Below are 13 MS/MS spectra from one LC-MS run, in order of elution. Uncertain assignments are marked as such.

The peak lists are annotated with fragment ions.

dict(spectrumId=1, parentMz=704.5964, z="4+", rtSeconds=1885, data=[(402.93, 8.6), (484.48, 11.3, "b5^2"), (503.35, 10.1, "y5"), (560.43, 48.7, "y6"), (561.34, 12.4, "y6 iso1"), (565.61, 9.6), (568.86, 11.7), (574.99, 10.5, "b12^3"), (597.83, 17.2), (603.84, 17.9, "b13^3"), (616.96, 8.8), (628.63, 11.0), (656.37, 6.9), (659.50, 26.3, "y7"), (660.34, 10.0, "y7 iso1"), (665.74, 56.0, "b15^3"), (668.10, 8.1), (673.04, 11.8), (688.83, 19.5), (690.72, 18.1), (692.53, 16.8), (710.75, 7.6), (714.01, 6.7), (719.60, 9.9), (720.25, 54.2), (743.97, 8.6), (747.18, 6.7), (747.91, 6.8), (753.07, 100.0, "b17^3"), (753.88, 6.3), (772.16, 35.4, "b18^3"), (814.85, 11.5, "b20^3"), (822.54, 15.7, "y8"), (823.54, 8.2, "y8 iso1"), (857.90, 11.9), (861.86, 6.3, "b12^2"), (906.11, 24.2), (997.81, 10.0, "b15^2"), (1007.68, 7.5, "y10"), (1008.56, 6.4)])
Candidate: (tmtpro)-N(deam)NYRNAHSATTWSGQYVGGAEAR (speculative, 25%); alternatively (tmtpro)-NNYRN(deam)AHSATTWSGQYVGGAEAR (speculative, 20%); alternatively (tmtpro)-NN(deam)YRNAHSATTWSGQYVGGAEAR (speculative, 15%); alternatively (tmtpro)-NNYRNAHSATTWSGQ(deam)YVGGAEAR (speculative, 10%)
Precursor neutral mass: 2814.356 Da

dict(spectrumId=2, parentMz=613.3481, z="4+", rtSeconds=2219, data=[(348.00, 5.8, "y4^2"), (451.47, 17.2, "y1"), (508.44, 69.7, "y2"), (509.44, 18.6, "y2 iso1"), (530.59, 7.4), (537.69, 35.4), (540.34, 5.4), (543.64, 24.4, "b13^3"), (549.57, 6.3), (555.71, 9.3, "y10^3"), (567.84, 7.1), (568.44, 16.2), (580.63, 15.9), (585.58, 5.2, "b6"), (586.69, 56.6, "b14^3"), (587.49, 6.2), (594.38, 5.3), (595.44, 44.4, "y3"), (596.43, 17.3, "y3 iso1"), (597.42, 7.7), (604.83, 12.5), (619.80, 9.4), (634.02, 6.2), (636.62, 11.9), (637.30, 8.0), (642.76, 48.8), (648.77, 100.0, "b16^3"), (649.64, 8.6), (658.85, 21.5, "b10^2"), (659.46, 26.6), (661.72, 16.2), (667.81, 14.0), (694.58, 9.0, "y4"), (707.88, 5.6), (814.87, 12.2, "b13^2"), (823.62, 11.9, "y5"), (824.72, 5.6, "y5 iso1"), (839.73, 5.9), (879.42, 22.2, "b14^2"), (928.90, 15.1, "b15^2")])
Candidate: GHAAFTSDPK(tmtpro)PTIEVSGK(tmtpro) (good, 90%)
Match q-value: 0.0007
Precursor neutral mass: 2449.363 Da
Order taken from the database: G1-T6, S7-D8, P9-K10, P11-I13

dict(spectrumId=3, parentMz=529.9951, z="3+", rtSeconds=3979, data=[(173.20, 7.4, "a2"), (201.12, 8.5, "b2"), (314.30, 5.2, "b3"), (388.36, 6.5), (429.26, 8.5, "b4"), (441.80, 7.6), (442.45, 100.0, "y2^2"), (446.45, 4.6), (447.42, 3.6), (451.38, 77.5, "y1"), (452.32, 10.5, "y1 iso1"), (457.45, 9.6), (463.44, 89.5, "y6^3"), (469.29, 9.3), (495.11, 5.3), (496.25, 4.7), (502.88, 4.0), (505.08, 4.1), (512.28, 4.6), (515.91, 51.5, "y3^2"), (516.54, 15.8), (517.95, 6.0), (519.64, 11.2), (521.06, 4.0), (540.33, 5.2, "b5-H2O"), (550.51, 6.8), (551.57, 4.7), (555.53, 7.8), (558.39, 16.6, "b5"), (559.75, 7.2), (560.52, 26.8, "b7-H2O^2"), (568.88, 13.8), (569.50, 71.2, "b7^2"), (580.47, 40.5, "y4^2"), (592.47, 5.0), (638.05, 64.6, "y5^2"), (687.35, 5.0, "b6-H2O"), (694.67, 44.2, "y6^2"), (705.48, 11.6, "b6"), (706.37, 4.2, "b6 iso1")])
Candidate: SILDEFK(tmtpro)K(tmtpro) (firm, 99%)
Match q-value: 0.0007
Precursor neutral mass: 1586.963 Da
Order taken from the database: S1-I2

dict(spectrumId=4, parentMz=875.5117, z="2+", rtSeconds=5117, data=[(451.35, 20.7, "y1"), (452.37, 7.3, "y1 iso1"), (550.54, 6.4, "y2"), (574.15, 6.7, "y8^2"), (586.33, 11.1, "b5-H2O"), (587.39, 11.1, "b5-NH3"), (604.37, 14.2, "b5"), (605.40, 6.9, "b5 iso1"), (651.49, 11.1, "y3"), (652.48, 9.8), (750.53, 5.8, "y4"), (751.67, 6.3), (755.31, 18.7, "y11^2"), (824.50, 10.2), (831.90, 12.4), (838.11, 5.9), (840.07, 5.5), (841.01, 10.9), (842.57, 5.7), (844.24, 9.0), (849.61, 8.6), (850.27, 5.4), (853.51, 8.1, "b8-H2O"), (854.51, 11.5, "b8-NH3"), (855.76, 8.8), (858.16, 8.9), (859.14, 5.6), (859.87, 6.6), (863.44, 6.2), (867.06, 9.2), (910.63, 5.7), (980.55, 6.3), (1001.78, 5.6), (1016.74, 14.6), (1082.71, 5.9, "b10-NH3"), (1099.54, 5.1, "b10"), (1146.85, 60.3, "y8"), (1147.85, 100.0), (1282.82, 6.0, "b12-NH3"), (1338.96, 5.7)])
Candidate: LQQSFPGIEVTVK(tmtpro) (firm, 99%)
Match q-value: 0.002
Precursor neutral mass: 1749.009 Da
Order taken from the database: L1-Q2, Q3-F5, P6-E9

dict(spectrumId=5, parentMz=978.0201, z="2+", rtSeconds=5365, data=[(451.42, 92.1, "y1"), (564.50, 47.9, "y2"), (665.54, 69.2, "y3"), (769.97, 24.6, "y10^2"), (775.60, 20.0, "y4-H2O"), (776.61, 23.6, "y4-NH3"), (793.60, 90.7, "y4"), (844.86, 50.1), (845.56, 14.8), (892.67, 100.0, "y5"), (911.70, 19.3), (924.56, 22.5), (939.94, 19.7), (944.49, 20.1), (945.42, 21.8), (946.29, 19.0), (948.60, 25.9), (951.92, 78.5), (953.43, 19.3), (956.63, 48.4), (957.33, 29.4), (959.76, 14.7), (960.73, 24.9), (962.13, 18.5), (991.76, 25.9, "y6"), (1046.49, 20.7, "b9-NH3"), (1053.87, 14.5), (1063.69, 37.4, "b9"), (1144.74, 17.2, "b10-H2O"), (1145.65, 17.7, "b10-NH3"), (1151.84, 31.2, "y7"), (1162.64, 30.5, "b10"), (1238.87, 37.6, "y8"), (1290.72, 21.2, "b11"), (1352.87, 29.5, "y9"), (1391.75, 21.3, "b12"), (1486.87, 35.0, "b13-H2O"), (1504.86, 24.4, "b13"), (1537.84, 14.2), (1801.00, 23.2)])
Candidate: SSLEWNSC(cam)VVQTLK(tmtpro) (firm, 99%)
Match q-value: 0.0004
Precursor neutral mass: 1954.026 Da
Order taken from the database: S1-E4

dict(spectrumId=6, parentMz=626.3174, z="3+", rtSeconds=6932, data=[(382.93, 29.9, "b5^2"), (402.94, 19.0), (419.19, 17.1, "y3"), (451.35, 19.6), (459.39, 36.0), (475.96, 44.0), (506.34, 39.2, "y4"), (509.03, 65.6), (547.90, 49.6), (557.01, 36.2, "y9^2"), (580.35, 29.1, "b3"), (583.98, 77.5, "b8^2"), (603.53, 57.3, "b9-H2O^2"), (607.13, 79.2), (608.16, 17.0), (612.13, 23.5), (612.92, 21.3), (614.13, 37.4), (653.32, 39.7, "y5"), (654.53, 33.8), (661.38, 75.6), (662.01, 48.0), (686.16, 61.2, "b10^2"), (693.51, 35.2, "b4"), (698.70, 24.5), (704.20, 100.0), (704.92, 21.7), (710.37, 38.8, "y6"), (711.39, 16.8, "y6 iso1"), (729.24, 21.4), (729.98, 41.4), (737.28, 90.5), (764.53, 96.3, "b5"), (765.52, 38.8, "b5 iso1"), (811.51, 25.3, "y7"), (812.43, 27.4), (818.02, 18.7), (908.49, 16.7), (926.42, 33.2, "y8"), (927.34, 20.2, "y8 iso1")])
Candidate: (tmtpro)-GAFLAWDTGFSDER picked at isotope +1 (firm, 99%)
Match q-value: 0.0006
Precursor neutral mass: 1875.930 Da (M+1 peak)
Order taken from the database: G1-F3, D12-R14

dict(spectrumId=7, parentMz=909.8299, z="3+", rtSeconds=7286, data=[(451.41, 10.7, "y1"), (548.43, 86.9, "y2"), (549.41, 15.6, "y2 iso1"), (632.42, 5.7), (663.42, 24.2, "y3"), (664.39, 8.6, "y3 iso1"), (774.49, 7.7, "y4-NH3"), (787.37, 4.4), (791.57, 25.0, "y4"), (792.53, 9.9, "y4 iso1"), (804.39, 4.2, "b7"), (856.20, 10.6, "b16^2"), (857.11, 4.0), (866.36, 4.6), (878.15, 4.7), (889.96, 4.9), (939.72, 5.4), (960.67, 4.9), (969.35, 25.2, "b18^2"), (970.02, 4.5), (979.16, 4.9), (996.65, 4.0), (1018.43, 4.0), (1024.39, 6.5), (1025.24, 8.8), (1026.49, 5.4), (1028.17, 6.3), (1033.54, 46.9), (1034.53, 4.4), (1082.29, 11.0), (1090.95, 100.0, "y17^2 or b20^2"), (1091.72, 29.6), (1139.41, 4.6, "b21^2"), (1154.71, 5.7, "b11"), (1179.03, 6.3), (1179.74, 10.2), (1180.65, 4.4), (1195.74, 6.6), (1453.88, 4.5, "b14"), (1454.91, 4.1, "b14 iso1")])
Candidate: IGDYVQQHGGVSLVEQLLQDPK(tmtpro) (good, 90%)
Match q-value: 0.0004
Precursor neutral mass: 2726.468 Da
Order taken from the database: I1-Q7, H8-V11, S12-V14, E15-Q16

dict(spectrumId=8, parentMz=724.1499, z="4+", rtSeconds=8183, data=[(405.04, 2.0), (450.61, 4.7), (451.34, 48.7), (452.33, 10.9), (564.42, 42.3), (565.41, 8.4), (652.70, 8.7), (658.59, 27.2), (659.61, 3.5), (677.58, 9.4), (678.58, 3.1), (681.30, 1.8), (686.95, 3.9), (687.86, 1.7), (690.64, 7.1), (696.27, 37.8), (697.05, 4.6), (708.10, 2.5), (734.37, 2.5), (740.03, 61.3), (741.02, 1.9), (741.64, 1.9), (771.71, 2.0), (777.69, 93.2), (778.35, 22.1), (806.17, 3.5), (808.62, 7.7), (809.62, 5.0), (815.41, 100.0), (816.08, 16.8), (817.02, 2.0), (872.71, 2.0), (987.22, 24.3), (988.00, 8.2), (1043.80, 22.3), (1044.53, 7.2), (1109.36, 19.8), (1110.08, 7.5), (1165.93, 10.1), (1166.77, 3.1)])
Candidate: none found
Precursor neutral mass: 2892.570 Da

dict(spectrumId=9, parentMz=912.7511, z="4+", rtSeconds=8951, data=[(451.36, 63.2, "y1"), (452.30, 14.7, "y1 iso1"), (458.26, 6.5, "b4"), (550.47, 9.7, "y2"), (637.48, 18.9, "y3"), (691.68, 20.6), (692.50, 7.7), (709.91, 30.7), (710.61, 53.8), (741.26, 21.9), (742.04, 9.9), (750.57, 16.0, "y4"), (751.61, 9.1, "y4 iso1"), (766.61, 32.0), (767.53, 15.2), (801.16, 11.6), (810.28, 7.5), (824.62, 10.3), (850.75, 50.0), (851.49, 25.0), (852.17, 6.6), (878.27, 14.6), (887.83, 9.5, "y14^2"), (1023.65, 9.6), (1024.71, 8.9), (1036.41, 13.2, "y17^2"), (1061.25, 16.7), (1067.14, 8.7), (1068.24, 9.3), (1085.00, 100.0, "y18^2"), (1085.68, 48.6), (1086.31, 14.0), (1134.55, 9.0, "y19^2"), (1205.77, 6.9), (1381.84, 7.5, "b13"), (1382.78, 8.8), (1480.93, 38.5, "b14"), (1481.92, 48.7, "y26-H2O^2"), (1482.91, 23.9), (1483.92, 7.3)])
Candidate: MNIVPIVNTNDAVVPPAEPNSDLQGVNVISVK(tmtpro) (good, 90%)
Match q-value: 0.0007
Precursor neutral mass: 3646.975 Da
Order taken from the database: M1-V4, P5-V13, P16-E18, P19-V28

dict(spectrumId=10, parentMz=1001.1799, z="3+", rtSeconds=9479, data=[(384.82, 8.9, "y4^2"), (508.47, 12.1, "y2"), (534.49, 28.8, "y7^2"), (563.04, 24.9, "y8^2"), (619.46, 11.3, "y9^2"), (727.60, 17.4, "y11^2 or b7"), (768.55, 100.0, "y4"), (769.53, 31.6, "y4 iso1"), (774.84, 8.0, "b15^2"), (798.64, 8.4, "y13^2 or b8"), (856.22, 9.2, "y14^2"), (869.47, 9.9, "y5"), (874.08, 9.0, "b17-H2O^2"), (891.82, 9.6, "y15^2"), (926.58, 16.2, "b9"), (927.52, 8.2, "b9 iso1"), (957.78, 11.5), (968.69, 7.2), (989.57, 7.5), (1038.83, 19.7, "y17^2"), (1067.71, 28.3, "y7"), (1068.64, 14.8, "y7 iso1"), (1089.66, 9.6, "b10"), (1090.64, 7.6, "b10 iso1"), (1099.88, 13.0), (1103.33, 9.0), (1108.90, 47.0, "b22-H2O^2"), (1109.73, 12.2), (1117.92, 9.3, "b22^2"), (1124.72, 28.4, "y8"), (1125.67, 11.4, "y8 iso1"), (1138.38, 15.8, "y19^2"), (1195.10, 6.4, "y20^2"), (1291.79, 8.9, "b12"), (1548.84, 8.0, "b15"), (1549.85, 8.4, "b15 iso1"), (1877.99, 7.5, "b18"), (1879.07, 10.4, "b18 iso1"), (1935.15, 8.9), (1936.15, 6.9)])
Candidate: VTNGELLAQYMADAASELGPTTPYGK(tmtpro) (firm, 99%)
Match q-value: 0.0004
Precursor neutral mass: 3000.518 Da
Order taken from the database: V1-L6, A8-Q9, D13-A15, S16-E17, P20-T21, P23-Y24, G25-K26

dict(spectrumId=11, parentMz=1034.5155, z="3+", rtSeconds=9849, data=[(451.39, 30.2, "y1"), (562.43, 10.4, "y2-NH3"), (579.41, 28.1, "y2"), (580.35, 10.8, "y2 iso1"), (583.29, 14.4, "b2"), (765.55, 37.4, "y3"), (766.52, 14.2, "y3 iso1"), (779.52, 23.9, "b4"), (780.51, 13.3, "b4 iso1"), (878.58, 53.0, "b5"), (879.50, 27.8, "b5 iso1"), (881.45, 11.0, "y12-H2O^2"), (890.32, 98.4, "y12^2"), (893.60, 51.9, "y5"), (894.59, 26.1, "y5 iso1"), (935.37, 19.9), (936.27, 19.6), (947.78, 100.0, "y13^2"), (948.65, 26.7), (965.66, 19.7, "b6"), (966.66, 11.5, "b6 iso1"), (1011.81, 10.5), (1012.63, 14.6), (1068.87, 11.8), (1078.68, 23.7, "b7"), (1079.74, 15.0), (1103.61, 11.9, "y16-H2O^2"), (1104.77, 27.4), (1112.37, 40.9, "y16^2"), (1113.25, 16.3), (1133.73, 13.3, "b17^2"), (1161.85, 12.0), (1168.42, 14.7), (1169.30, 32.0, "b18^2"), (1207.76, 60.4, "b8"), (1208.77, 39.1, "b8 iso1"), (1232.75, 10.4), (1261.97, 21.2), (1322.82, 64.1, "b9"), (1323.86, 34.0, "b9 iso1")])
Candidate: (tmtpro)-DYPVVSIEDPFDQ(-nh3)DDWGAWQK(tmtpro) (fair, 65%)
Precursor neutral mass: 3100.525 Da

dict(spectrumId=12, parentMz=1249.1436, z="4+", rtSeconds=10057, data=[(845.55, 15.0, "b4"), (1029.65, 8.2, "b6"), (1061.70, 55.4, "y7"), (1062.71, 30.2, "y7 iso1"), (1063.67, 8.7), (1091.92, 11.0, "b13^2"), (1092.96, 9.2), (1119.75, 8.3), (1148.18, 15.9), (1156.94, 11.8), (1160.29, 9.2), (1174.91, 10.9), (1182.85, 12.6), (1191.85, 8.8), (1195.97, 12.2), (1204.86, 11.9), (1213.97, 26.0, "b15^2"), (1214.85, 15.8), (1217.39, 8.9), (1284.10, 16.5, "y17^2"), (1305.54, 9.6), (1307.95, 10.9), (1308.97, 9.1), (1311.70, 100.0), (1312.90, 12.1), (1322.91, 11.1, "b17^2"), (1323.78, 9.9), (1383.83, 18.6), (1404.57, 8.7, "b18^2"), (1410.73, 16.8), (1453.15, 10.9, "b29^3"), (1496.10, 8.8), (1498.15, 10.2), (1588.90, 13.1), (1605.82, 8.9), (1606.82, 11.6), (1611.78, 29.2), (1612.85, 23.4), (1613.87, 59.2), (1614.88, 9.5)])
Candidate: (tmtpro)-MFFDALYDEDVVK(tmtpro)EDAFYSWESSK(tmtpro)DPAEQQGK(tmtpro) picked at isotope +2 (good, 90%)
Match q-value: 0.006
Precursor neutral mass: 4992.545 Da (M+2 peak)
Order taken from the database: M1-D4, A5-L6, Y7-K13, E14-D15, A16-F17, S19-D25, P26-Q29, Q30-K32

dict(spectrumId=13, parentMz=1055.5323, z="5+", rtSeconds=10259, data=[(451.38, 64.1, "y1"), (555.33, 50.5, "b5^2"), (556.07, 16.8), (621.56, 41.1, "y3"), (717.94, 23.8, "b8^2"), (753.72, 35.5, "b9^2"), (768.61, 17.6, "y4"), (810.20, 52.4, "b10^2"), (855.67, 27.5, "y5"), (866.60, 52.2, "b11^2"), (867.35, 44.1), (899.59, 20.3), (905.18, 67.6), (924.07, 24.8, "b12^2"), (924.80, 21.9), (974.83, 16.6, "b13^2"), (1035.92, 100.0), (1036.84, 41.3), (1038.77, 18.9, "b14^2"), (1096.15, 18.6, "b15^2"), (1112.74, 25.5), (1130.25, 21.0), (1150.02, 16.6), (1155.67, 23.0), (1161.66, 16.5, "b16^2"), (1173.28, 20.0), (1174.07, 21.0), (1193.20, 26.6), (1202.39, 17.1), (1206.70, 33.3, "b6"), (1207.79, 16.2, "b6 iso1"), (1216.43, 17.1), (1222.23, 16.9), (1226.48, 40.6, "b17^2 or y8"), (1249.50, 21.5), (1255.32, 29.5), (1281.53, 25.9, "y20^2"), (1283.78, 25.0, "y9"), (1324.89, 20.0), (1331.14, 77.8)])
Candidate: (tmtpro)-TASIK(tmtpro)PEVALLDTQDMENM(ox)SDDDGWEFVN(deam)LGDQQSFGIK(tmtpro) (speculative, 30%); alternatively (tmtpro)-TASIK(tmtpro)PEVALLDTQDMEN(deam)M(ox)SDDDGWEFVNLGDQQSFGIK(tmtpro) (speculative, 25%); alternatively (tmtpro)-TASIK(tmtpro)PEVALLDTQDMENM(ox)SDDDGWEFVNLGDQQSFGIK(tmtpro) picked at isotope +1 (speculative, 15%); alternatively (tmtpro)-TASIK(tmtpro)PEVALLDTQDM(ox)EN(deam)MSDDDGWEFVNLGDQQSFGIK(tmtpro) (speculative, 5%)
Precursor neutral mass: 5272.625 Da

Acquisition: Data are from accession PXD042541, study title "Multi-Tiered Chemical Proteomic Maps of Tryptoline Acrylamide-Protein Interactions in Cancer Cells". Species: Homo sapiens. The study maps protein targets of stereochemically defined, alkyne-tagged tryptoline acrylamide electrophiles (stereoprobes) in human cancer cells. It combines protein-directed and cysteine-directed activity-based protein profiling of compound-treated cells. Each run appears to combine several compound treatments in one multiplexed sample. The sample: strain: Ramos; material: cells. The peptides come from proteins digested with trypsin. Precursors were fragmented using CID. Fragment m/z values are accurate only to about 0.5.